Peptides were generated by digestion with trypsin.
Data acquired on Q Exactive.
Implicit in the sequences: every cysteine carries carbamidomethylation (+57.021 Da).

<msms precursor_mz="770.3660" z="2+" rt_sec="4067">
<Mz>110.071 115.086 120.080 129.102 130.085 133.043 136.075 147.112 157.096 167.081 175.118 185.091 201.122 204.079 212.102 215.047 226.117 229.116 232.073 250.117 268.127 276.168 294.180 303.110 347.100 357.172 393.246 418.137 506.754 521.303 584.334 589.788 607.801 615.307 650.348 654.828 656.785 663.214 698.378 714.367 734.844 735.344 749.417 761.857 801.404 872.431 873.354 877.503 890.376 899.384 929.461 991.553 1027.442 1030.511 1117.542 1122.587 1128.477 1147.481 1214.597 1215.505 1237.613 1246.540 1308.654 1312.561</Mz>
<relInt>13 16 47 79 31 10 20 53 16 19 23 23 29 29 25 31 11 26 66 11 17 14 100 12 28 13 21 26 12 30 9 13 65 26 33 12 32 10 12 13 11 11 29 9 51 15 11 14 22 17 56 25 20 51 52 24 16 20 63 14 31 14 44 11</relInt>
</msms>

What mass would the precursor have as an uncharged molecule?
Using (m/z − 1.00728) × 2, the mass is 1538.717 Da.

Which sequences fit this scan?
ACADMNKVEGAVFK, probability 0.99

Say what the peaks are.
120.080 (imm. F), 129.102 (y1-H2O), 130.085 (y1-NH3), 133.043 (imm. C(cam)), 147.112 (y1), 201.122 (int(VE-CO)), 204.079 (a2), 229.116 (int(VE)), 232.073 (b2), 276.168 (y2-H2O), 294.180 (y2), 303.110 (b3), 347.100 (int(CAD)), 357.172 (int(VEGA)), 393.246 (y3), 418.137 (b4), 521.303 (y5), 650.348 (y6), 654.828 (y12^2+), 663.214 (b6), 734.844 (y13^2+), 735.344 (y13^2+ M+1), 749.417 (y7), 761.857 (parent-NH3^2+), 873.354 (b8-NH3), 877.503 (y8), 890.376 (b8), 991.553 (y9), 1122.587 (y10), 1147.481 (b11), 1237.613 (y11), 1246.540 (b12), 1308.654 (y12)

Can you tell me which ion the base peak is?
The annotation at m/z 294.180 is y2, which stands for the last 2 residues (FK), charge 1+.

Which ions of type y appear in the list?
y1, y2, y3, y5, y6, y7, y8, y9, y10, y11, y12 and y13.

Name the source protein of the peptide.
DUOX (MEDL_49121, A0A8S3TS27), residues 1033 to 1046.